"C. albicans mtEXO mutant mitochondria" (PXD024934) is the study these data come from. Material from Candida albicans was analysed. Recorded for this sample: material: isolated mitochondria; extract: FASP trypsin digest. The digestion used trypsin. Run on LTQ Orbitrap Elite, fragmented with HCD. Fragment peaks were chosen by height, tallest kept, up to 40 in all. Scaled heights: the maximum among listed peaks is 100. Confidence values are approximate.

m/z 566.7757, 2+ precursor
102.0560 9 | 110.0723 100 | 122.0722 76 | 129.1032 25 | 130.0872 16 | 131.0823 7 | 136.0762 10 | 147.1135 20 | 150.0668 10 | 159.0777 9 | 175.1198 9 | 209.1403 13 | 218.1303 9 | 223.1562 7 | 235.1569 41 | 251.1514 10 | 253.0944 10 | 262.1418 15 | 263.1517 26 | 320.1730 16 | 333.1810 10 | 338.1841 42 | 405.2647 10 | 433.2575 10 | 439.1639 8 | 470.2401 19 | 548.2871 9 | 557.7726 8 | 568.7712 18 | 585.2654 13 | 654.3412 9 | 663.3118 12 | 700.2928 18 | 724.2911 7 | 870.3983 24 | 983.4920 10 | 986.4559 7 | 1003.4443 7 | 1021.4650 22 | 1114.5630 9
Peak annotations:
y1 147.1135
y2 262.1418
y3 333.1810
y4 470.2401
b6 663.3118
y1-H2O 129.1032
y1-NH3 130.0872
y9-H2O 986.4559
precursor-H2O^2 557.7726
imm H 110.0723
Possible identities:
1. QKDFGSHADK | 90%
Chemical formula: C48H73N15O17; Backbone bonds with an ion: 4 of 9; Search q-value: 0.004; Stretches of unproven order: Q1-S6